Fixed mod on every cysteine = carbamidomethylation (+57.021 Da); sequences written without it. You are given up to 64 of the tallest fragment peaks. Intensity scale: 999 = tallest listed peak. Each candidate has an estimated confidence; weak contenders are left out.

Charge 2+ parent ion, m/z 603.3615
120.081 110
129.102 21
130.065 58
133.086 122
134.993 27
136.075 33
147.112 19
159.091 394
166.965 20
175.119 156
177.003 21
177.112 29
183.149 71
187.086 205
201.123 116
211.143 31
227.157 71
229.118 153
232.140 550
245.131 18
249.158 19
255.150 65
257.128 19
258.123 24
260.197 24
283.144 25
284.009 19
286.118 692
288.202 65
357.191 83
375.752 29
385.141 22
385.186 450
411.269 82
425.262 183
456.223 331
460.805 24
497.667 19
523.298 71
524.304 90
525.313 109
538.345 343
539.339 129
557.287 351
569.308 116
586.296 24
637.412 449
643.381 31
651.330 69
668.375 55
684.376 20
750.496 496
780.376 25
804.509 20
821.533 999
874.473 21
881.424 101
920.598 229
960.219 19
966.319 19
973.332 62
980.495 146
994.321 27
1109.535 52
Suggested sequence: [+42.0106]-GWVALVLHLR (0.99)
Elemental formula: C58H92N16O12
Calculated mass: 1204.7081 Da
Precursor error: +0.3 ppm
Matched intensity: 62%
Backbone bonds with an ion: 8 of 9
Neutral mass: 1204.708 Da
Order taken from the database: G1-W2
Fragment annotation: imm. W (159.091), y1 (175.119), a2 (258.123), b2 (286.118), y2 (288.202), a3 (357.191), y6(2+) (375.752), b3 (385.186), y7(2+) (411.269), y3 (425.262), b4 (456.223), y8(2+) (460.805), y4 (538.345), b5 (569.308), y5 (637.412), b6 (668.375), y6 (750.496), y7-NH3 (804.509), y7 (821.533), y8 (920.598)

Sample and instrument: The sample derives from Homo sapiens. The digestion used trypsin. Fragmentation | HCD.